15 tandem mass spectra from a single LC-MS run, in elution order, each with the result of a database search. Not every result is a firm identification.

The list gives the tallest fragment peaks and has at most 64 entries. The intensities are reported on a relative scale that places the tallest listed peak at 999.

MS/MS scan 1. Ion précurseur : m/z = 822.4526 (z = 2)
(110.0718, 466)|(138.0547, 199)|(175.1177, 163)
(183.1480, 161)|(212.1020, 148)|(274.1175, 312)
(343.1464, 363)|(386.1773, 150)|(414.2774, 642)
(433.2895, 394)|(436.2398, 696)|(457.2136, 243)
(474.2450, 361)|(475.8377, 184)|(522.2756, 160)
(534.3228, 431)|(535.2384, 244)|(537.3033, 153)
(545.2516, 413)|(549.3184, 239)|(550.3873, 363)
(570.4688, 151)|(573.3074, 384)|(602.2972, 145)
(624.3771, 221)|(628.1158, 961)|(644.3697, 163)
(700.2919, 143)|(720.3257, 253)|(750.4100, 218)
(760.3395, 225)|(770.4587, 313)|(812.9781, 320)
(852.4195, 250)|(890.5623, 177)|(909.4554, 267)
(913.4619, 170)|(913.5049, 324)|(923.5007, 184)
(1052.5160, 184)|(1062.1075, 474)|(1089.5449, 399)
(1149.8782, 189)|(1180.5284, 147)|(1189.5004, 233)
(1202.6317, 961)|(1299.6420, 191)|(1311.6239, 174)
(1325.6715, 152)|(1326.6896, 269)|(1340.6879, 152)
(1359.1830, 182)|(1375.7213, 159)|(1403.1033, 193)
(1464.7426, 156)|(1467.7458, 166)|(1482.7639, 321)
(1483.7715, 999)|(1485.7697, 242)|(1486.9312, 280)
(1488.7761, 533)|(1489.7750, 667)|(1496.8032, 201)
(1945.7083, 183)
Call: (+304.21)-HLGVC(+57.02)ISVANNR
Reliability: tentative
Alternatives: (+304.21)-HIGVC(+57.02)ISVANNR (doubtful)
Peak labels for the first candidate:
y1 175.1177
y4 474.2450
y5 573.3074
y10 1089.5449
y11 1202.6317
y3-NH3 386.1773
y4-NH3 457.2136
a1 414.2774
Imm-H 110.0718

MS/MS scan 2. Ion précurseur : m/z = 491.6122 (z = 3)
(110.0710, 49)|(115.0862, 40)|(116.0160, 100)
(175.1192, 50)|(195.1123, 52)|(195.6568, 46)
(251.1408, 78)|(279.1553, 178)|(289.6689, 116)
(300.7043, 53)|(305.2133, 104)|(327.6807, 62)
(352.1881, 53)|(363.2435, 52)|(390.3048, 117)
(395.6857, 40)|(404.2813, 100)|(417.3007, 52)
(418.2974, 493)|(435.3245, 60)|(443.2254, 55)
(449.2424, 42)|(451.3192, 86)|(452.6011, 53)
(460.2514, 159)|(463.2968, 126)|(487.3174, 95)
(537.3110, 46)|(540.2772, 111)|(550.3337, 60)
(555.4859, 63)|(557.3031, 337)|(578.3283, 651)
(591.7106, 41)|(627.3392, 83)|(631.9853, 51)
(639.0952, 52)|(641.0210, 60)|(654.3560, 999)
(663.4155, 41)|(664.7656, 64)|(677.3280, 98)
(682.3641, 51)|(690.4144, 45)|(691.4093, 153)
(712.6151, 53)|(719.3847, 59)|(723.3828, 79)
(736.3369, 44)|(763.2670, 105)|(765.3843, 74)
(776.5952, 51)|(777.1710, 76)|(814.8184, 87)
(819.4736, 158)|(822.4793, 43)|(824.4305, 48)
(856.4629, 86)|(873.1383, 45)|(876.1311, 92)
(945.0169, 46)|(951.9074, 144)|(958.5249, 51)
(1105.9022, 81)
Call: (+304.21)-IC(+57.02)LQPPPTSR
Reliability: confident
Alternatives: nothing close
Molecular formula: C58[13C]7H110N16[15N]2O18S
Matched intensity: 56%
Backbone bonds with an ion: 7 of 9
Protein's organism: Homo sapiens
Peak labels:
y1 175.1192
y4 460.2514
y5 557.3031
y5++ 279.1553
y6 654.3560
y6++ 327.6807
b1 418.2974
b2 578.3283
b3 691.4093
b4 819.4736
y4-NH3 443.2254
y5-NH3 540.2772
y7-NH3 765.3843
a1 390.3048
a2 550.3337
a3 663.4155
internal PP 195.1123
cleaved tag 305.2133

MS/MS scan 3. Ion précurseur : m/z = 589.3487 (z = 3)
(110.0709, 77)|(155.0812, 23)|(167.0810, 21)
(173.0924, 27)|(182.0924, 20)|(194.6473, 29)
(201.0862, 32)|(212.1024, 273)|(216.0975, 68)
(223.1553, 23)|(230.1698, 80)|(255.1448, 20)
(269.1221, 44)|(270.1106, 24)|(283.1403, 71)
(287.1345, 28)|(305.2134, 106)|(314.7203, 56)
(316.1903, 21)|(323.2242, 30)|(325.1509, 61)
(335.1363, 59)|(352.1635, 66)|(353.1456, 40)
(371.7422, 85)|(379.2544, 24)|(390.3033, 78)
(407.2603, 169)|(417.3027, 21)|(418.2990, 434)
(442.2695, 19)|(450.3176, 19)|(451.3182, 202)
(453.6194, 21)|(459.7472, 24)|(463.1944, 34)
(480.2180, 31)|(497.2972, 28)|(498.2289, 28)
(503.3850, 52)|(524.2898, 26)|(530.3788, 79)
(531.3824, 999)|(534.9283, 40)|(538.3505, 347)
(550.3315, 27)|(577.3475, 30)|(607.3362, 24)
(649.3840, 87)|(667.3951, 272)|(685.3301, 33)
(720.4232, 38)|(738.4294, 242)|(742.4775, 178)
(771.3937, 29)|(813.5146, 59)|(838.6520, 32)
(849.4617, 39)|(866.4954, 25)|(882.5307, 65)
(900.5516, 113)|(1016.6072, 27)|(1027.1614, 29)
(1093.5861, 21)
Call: (+304.21)-ILPGGSAEQTGK(+304.21)
Reliability: fairly confident
Alternatives: nothing close
Molecular formula: C65[13C]14H134N16[15N]4O24
Matched intensity: 52%
Backbone bonds with an ion: 5 of 11
Protein's organism: Homo sapiens
Peak labels:
y1 451.3182
y5 866.4954
b1 418.2990
b2 531.3824
b5 742.4775
b7 900.5516
y4-NH3 720.4232
y5-NH3 849.4617
b7-H2O 882.5307
a1 390.3033
a2 503.3850
internal PG 155.0812
internal AE-CO 173.0924
internal AE 201.0862
internal PGG 212.1024
internal GSA 216.0975
internal QTG-H2O 269.1221
internal QTG 287.1345
cleaved tag 305.2134

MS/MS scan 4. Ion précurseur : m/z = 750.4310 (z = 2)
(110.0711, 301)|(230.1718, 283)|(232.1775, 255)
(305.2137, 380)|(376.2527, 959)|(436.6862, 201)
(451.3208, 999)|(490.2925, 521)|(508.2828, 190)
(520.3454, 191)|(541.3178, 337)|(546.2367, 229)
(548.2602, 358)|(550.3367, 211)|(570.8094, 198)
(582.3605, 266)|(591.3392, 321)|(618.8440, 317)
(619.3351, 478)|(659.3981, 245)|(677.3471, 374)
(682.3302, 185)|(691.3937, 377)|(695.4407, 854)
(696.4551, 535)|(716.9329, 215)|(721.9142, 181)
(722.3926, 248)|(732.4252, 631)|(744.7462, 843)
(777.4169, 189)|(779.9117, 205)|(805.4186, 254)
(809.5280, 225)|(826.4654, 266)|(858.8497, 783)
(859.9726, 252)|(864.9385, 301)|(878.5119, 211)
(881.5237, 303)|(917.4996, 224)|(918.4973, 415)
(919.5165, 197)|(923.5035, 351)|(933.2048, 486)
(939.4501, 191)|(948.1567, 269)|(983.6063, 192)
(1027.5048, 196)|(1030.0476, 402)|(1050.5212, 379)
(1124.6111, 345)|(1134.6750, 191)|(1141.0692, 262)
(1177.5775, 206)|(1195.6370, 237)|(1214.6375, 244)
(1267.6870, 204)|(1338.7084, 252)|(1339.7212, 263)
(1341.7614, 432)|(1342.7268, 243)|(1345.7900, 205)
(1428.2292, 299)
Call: (+304.21)-ANEWLMK(+304.21)
Reliability: confident
Alternatives: nothing close
Molecular formula: C56[13C]14H112N12[15N]4O17S
Matched intensity: 29%
Backbone bonds with an ion: 6 of 6
Protein's organism: Homo sapiens
Peak labels:
y1 451.3208
y2 582.3605
y3 695.4407
y4 881.5237
y6 1124.6111
b1 376.2527
b2 490.2925
b3 619.3351
b4 805.4186
b5 918.4973
a3 591.3392
a4 777.4169
cleaved tag 305.2137

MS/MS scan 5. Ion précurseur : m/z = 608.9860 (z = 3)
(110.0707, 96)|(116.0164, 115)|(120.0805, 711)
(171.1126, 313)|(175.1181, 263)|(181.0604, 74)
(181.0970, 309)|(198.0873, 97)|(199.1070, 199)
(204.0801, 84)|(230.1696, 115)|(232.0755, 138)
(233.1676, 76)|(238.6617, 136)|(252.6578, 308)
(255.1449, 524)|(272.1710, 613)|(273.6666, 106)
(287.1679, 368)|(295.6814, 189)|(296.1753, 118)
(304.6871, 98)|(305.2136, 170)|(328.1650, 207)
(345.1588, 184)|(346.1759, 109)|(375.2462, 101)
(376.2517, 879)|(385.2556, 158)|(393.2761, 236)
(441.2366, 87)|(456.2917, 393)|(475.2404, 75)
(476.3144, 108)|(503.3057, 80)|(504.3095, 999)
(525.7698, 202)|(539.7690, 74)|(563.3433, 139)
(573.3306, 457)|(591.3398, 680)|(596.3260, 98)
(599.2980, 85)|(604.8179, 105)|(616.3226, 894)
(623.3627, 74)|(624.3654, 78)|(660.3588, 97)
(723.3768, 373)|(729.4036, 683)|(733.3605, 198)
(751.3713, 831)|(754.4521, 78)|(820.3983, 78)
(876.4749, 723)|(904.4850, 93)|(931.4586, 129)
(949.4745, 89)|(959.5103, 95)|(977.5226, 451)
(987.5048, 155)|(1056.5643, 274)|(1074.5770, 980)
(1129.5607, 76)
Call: (+304.21)-AQSC(+57.02)PTFLC(+57.02)ALPR
Reliability: confident
Alternatives: nothing close
Molecular formula: C73[13C]7H130N20[15N]2O22S2
Matched intensity: 78%
Backbone bonds with an ion: 12 of 12
Protein's organism: Homo sapiens
Peak labels:
y1 175.1181
y2 272.1710
y3 385.2556
y4 456.2917
y5 616.3226
y6 729.4036
y7 876.4749
y8 977.5226
y9 1074.5770
b1 376.2517
b2 504.3095
b3 591.3398
b4 751.3713
b6 949.4745
y2-NH3 255.1449
y5-NH3 599.2980
y8-H2O 959.5103
y9-H2O 1056.5643
b3-H2O 573.3306
b4-H2O 733.3605
b6-H2O 931.4586
a2 476.3144
a3 563.3433
a4 723.3768
internal PT-CO 171.1126
internal PT-H2O 181.0970
internal PT 199.1070
internal C(+57.02)A-CO 204.0801
internal C(+57.02)A 232.0755
internal PTF-H2O 328.1650
internal LC(+57.02)A 345.1588
internal PTF 346.1759
Imm-F 120.0805
cleaved tag 305.2136

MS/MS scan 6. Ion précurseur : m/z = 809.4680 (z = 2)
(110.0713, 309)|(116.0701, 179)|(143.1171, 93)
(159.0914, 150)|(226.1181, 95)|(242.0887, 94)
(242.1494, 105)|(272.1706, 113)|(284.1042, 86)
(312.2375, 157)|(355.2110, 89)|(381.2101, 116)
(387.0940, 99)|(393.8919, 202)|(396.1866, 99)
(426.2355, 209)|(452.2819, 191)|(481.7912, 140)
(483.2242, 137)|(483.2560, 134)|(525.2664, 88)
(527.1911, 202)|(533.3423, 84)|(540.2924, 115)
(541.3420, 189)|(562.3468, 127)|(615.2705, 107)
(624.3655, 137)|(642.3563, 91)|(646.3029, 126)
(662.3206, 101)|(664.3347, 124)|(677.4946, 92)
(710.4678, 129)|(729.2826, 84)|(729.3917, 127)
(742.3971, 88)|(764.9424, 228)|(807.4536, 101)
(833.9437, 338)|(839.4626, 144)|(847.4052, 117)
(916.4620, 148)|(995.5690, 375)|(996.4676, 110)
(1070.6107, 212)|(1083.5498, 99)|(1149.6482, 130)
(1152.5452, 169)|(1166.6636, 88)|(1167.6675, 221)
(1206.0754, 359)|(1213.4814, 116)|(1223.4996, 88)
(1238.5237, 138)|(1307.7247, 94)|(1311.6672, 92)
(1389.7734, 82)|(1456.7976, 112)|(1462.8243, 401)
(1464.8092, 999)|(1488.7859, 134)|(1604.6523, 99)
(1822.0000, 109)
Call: (+304.21)-FTAPQVELVGPR
Reliability: fairly confident
Alternatives: nothing close
Molecular formula: C68[13C]7H121N17[15N]2O20
Matched intensity: 6%
Backbone bonds with an ion: 4 of 11
Protein's organism: Homo sapiens
Peak labels:
y2 272.1706
y5 541.3420
b1 452.2819
b3 624.3655

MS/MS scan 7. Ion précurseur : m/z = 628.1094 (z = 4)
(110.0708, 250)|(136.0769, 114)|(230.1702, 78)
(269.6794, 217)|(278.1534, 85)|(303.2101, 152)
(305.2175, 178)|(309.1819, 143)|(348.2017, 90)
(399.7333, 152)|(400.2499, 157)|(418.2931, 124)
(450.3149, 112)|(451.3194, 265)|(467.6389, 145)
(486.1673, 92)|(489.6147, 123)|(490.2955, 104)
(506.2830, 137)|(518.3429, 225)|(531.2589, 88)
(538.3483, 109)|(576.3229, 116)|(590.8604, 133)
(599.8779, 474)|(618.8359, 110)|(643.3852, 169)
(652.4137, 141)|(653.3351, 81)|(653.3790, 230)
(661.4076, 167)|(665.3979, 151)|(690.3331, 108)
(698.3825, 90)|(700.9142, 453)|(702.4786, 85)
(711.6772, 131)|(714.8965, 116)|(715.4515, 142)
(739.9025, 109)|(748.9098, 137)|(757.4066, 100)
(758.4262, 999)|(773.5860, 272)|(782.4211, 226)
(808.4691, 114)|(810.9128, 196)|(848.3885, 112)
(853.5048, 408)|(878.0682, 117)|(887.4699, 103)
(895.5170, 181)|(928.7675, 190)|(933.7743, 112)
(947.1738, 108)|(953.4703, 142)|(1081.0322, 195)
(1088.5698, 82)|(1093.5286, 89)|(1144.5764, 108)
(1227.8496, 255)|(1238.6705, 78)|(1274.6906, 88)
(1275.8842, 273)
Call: (+304.21)-K(+304.21)VAQYMADVLEDSK(+304.21)
Reliability: confident
Alternatives: nothing close
Molecular formula: C93[13C]21H188N20[15N]6O33S
Matched intensity: 32%
Backbone bonds with an ion: 9 of 13
Protein's organism: Homo sapiens
Peak labels:
y1 451.3194
y2 538.3483
y2++ 269.6794
y3 653.3790
y4 782.4211
b4++ 518.3429
b5++ 599.8779
b6++ 665.3979
b7++ 700.9142
b8++ 758.4262
Imm-Y 136.0769

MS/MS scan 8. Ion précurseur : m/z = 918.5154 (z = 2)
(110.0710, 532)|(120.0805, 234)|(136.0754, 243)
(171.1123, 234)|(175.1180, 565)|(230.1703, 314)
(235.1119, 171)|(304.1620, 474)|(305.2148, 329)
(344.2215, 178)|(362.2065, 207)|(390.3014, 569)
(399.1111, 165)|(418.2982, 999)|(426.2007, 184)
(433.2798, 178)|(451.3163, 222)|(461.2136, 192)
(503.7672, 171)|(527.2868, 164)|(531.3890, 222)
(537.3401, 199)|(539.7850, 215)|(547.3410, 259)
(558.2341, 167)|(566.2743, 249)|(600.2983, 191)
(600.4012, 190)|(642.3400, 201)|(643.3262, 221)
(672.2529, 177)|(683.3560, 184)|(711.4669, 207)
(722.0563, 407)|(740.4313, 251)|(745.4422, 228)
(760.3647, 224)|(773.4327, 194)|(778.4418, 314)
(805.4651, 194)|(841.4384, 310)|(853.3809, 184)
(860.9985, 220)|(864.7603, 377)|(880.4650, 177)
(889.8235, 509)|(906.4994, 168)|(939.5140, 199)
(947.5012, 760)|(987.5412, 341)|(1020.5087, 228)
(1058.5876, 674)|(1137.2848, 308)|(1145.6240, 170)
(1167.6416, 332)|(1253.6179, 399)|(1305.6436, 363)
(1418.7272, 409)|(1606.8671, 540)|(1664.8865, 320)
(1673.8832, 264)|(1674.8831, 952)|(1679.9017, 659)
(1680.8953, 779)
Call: (+304.21)-IIC(+57.02)SAGLSLLAEER
Reliability: confident
Alternatives: nothing close
Molecular formula: C73[13C]7H139N19[15N]2O25S
Matched intensity: 28%
Backbone bonds with an ion: 8 of 13
Protein's organism: Homo sapiens
Peak labels:
y1 175.1180
y2 304.1620
y9 987.5412
y10 1058.5876
y11 1145.6240
y12 1305.6436
y13 1418.7272
b1 418.2982
b2 531.3890
b4 778.4418
b6 906.4994
y5-NH3 600.2983
a1 390.3014
cleaved tag 305.2148

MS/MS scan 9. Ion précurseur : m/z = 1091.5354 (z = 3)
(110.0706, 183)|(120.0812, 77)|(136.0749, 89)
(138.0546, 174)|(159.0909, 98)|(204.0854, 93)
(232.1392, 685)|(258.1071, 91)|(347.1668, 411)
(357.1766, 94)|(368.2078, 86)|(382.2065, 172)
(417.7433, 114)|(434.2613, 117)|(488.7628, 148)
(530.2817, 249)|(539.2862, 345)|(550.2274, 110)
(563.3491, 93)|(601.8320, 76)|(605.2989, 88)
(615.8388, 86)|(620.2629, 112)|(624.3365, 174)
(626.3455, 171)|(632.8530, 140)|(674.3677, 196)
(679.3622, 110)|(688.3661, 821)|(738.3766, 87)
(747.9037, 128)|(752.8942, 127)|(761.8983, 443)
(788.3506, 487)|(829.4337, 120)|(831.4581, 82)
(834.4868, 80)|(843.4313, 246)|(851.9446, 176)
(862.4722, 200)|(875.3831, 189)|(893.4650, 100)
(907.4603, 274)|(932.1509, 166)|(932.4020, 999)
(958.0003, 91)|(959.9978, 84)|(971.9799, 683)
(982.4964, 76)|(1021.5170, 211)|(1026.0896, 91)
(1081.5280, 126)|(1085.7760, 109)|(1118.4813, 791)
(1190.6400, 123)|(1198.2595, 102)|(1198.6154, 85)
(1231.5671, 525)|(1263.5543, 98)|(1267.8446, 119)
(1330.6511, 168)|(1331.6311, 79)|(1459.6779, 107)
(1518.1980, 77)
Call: (+304.21)-FSSHVGGTLGQFYQEVLWGSPAASDDGR
Reliability: confident
Alternatives: nothing close
Molecular formula: C140[13C]7H215N37[15N]2O46
Matched intensity: 72%
Backbone bonds with an ion: 20 of 27
Protein's organism: Homo sapiens
Peak labels:
y2 232.1392
y3 347.1668
y6 620.2629
y8 788.3506
y9 875.3831
y10 932.4020
y11 1118.4813
y12 1231.5671
y14 1459.6779
b3 626.3455
b4++ 382.2065
b5 862.4722
b7++ 488.7628
b8++ 539.2862
b9 1190.6400
b10++ 624.3365
b11++ 688.3661
b12++ 761.8983
b13++ 843.4313
b14++ 907.4603
b15++ 971.9799
b16++ 1021.5170
b8-H2O++ 530.2817
b11-H2O++ 679.3622
b12-H2O++ 752.8942
internal QE 258.1071
internal QEV 357.1766
Imm-H 110.0706
Imm-F 120.0812
Imm-Y 136.0749
Imm-W 159.0909

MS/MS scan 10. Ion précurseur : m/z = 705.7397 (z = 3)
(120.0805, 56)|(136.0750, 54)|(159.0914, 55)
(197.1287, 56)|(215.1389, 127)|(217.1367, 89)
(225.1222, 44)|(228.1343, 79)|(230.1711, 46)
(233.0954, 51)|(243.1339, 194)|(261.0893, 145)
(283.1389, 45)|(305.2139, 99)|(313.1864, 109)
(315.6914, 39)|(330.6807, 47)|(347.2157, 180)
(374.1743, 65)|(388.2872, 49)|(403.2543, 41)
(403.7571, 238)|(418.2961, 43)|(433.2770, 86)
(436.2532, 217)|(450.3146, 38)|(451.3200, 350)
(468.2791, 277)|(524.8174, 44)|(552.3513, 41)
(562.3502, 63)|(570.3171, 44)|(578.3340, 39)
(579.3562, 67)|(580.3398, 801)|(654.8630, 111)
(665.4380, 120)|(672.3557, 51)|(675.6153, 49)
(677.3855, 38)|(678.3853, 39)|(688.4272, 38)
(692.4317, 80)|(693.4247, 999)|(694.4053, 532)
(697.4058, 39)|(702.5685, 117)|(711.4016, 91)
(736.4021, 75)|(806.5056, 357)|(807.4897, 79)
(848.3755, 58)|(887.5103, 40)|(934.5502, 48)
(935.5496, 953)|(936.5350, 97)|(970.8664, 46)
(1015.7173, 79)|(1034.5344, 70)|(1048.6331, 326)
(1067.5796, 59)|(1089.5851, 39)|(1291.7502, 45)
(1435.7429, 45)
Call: (+304.21)-QFLIEIMEINEK(+304.21)
Reliability: confident
Alternatives: nothing close
Molecular formula: C84[13C]14H161N17[15N]4O27S
Matched intensity: 66%
Backbone bonds with an ion: 10 of 11
Protein's organism: Homo sapiens
Peak labels:
y1 451.3200
y3 694.4053
y4 807.4897
y5 936.5350
y6 1067.5796
b1 433.2770
b2 580.3398
b3 693.4247
b4 806.5056
b5 935.5496
b6 1048.6331
y2-H2O 562.3502
y3-NH3 677.3855
a2 552.3513
a3 665.4380
internal IE-CO 215.1389
internal IE-H2O 225.1222
internal IN 228.1343
internal ME-CO 233.0954
internal IE 243.1339
internal ME 261.0893
internal EIM 374.1743
Imm-F 120.0805
cleaved tag 305.2139

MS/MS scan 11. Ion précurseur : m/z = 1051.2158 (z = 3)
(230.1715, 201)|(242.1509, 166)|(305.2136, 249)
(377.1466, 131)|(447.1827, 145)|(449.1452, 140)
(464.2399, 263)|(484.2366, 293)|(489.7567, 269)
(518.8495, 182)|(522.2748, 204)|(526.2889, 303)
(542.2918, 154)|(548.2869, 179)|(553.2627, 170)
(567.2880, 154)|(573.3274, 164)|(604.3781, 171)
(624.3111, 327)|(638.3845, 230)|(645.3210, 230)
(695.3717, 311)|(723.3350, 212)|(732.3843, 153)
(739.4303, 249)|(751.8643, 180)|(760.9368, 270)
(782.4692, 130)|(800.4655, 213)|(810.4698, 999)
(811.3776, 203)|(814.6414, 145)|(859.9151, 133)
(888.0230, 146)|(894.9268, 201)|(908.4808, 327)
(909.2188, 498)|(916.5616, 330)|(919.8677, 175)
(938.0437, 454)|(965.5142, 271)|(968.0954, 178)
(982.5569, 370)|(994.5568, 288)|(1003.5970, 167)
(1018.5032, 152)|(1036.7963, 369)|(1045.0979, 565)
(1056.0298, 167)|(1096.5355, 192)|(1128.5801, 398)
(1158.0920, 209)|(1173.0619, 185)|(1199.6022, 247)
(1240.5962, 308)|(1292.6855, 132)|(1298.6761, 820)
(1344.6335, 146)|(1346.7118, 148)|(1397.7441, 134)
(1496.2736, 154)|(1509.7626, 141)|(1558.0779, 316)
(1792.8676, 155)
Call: (+304.21)-GIYTAPSGLESTC(+57.02)LVVAYGLDIYQTR
Reliability: fairly confident
Alternatives: nothing close
Molecular formula: C135[13C]7H224N32[15N]2O44S
Matched intensity: 28%
Backbone bonds with an ion: 11 of 25
Protein's organism: Homo sapiens
Peak labels:
y4 567.2880
y7 908.4808
y8 965.5142
y9 1128.5801
y10 1199.6022
y11 1298.6761
y12 1397.7441
b3 638.3845
b4 739.4303
b5 810.4698
b7 994.5568
a5 782.4692
cleaved tag 305.2136

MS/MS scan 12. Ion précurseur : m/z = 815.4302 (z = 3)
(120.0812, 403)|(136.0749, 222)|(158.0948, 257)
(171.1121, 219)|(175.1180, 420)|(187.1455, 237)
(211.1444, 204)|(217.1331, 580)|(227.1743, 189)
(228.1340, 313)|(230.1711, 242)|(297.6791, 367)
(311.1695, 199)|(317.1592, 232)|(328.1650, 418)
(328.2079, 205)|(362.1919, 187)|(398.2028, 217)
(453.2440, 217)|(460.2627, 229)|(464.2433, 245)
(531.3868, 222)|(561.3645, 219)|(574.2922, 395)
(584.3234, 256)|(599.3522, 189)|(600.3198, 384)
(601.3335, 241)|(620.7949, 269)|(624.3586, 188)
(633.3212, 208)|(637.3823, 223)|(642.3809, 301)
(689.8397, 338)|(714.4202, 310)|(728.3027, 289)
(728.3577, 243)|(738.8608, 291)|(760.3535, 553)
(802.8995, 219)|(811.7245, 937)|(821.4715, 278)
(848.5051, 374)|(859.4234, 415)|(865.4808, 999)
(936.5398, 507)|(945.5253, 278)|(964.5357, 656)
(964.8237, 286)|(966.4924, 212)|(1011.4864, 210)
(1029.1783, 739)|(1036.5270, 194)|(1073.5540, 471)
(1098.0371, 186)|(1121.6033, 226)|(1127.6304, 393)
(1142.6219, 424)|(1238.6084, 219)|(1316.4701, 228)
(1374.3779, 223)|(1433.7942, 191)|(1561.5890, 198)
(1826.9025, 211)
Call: (+304.21)-NGFLEVYPFTLVADVNADR
Reliability: fairly confident
Alternatives: nothing close
Molecular formula: C106[13C]7H171N25[15N]2O33
Matched intensity: 20%
Backbone bonds with an ion: 6 of 18
Protein's organism: Homo sapiens
Peak labels:
y1 175.1180
y5 574.2922
y7 760.3535
y8 859.4234
y10 1073.5540
b6 964.5357
a6 936.5398
Imm-F 120.0812
Imm-Y 136.0749

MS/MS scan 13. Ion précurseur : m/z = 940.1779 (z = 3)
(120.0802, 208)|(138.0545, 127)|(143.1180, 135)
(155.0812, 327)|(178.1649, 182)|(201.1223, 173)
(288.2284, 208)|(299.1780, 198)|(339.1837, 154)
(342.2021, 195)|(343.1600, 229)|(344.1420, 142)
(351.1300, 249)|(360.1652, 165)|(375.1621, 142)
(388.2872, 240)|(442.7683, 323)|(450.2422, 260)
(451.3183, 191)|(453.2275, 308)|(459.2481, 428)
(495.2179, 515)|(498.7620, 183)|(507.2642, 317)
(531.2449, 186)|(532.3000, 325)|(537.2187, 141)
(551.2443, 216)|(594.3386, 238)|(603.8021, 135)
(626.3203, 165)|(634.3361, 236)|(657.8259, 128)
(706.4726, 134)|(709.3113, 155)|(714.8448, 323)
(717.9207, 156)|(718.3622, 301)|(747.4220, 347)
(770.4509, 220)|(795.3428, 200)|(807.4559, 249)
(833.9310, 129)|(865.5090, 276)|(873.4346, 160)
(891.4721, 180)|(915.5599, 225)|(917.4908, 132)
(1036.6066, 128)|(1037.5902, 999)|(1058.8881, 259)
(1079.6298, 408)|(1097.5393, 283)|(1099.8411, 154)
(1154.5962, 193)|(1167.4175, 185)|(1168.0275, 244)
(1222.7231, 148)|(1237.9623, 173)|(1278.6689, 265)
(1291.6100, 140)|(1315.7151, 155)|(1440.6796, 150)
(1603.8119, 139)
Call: (+304.21)-EEALSTGGLDLIFMPGLGFDK(+304.21)
Reliability: fairly confident
Alternatives: nothing close
Molecular formula: C116[13C]14H206N24[15N]4O38S
Matched intensity: 19%
Backbone bonds with an ion: 6 of 20
Protein's organism: Homo sapiens
Peak labels:
y1 451.3183
y4 770.4509
y7 1037.5902
y9 1315.7151
b3 634.3361
b4 747.4220
y5-H2O 865.5090
b6-H2O 917.4908
Imm-F 120.0802

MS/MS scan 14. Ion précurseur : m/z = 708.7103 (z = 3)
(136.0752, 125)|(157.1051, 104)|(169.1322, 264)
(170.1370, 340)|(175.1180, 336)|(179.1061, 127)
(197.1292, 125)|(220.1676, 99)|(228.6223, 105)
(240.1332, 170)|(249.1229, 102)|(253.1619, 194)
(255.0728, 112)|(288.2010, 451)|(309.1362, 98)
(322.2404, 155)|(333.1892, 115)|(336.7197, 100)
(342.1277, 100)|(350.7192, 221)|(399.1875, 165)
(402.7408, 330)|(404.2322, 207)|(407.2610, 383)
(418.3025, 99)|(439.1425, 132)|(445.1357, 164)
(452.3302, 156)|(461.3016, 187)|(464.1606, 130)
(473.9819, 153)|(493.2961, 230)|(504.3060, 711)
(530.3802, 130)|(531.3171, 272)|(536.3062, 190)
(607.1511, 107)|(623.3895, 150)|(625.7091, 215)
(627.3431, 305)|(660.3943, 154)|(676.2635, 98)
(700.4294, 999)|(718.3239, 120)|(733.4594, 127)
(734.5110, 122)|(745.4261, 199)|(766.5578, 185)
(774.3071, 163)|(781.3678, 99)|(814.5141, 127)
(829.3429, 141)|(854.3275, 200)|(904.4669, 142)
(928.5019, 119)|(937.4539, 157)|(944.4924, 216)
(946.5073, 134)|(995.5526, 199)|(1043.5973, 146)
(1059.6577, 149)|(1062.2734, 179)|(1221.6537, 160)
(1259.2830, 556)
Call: (+304.21)-AQPVIEFMC(+57.02)EVLDIR
Reliability: fairly confident
Alternatives: nothing close
Molecular formula: C88[13C]7H155N21[15N]2O27S2
Matched intensity: 22%
Backbone bonds with an ion: 5 of 14
Protein's organism: Homo sapiens
Peak labels:
y1 175.1180
y2 288.2010
y7 904.4669
b2 504.3060
b4 700.4294
internal FMC(+57.02) 439.1425

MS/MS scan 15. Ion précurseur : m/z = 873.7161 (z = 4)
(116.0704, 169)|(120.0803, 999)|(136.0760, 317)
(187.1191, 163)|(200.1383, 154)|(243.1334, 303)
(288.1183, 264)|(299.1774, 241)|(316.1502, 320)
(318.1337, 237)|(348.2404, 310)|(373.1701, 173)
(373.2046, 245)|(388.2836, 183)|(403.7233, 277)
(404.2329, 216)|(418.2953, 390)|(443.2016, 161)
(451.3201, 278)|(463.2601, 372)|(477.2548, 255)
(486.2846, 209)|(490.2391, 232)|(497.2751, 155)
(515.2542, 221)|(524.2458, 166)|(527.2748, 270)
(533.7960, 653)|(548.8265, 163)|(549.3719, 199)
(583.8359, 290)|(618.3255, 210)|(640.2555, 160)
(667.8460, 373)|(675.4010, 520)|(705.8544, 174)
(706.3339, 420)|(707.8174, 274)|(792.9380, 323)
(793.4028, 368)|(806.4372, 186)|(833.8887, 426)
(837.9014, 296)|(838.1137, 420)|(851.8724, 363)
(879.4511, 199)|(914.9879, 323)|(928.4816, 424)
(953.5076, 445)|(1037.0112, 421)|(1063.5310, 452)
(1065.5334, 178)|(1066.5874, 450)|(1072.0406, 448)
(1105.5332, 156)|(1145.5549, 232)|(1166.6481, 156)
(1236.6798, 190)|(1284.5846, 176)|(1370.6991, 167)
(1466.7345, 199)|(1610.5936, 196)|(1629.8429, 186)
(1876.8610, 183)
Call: (+304.21)-LEQMFLVALADTVATTSTELDESRDK(+304.21)
Reliability: fairly confident
Alternatives: nothing close
Molecular formula: C139[13C]14H253N33[15N]4O52S
Matched intensity: 34%
Backbone bonds with an ion: 11 of 25
Protein's organism: Homo sapiens
Peak labels:
y1 451.3201
y6++ 527.2748
y7 1166.6481
y14++ 928.4816
y17++ 1072.0406
b1 418.2953
b3 675.4010
b4 806.4372
b5 953.5076
b6 1066.5874
b8 1236.6798
y10-NH3 1466.7345
y17-NH3++ 1063.5310
internal ADT 288.1183
internal DTV 316.1502
internal TVAT 373.2046
Imm-F 120.0803

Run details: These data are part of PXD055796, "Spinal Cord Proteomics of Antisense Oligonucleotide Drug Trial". The sample under study is from Homo sapiens. Conditions of this sample: run type: fraction series; material: spinal cord tissue; extract: high-pH reversed-phase peptide fraction; fraction: 06. Proteins were digested with trypsin. Note that the data were acquired on Orbitrap Astral with HCD fragmentation.